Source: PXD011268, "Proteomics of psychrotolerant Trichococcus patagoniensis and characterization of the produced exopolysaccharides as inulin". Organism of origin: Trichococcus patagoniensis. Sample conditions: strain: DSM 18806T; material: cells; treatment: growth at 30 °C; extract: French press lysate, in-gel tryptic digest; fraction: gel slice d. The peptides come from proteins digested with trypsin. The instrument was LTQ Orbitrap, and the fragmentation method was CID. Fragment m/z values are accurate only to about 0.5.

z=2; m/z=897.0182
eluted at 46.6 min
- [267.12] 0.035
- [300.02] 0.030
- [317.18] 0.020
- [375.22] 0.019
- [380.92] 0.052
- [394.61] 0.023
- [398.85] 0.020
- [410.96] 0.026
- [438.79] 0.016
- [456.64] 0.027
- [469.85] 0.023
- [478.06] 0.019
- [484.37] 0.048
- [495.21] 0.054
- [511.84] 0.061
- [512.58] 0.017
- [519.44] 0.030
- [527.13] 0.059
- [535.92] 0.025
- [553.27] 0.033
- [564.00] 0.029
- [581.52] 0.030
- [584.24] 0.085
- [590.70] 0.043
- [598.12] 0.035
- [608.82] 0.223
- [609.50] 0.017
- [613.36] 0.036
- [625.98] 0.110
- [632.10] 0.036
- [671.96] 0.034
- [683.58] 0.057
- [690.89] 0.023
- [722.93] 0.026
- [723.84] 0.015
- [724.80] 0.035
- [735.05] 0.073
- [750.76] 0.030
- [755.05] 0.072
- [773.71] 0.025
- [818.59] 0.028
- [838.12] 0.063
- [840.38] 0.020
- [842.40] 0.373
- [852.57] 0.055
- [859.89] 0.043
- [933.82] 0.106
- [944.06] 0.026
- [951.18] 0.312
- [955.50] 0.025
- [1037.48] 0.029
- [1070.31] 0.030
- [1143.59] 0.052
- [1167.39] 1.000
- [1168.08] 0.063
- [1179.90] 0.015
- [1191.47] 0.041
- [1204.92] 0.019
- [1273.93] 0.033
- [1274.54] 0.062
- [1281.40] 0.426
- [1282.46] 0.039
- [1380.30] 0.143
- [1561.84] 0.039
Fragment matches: 511.84 = b5+; 584.24 = y11++; 598.12 = a6+; 625.98 = b6+; 632.10 = y6+; 722.93 = b7+; 723.84 = b7+ isotope; 838.12 = b8+; 840.38 = y16++; 842.40 = y8+; 951.18 = b9+; 955.50 = y9+; 1070.31 = y10+; 1167.39 = y11+; 1274.54 = b12+; 1281.40 = y12+; 1282.46 = y12+ isotope; 1380.30 = y13+
Proposed sequence: LGLEVNPDIPLITSVGR - near certain
Modified residues: none; Calculated mass: 1792.0094 Da; Precursor mass error: +6.9 ppm; Bond coverage: 9 of 16; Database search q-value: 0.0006; Protein's organism: Trichococcus patagoniensis; Order taken from the database: G2-E4, P10-L11, T13-R17